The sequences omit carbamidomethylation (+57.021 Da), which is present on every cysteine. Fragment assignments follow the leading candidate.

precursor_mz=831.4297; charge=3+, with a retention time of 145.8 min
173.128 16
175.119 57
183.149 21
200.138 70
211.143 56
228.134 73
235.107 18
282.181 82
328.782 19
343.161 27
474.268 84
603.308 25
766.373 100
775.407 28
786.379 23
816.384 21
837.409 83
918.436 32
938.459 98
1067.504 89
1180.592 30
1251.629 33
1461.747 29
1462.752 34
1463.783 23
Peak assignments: {"y1": 175.119, "y4": 474.268, "y5": 603.308, "y6": 766.373, "y7": 837.409, "y8": 938.459, "y9": 1067.504, "y10": 1180.592, "y11": 1251.629, "y13": 1461.747, "b2": 228.134, "b3": 343.161, "b9": 918.436, "a2": 200.138, "int(LP-CO)": 183.149, "int(LP)": 211.143, "int(AY)": 235.107, "int(PLA)": 282.181, "y13 iso1": 1462.752}
Candidates:
1. NLDFAQAASLPLAIETAYEGLER (99%)
Calculated monoisotopic mass: 2491.2595 Da
Mass error: +3.1 ppm
Share of listed intensity explained: 89%
Bond coverage: 13 of 22
Neutral mass: 2491.267 Da

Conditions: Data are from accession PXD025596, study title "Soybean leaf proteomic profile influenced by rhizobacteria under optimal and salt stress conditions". Sample source (organism): Glycine max. The peptides result from digestion with trypsin. The instrument used was Q Exactive HF.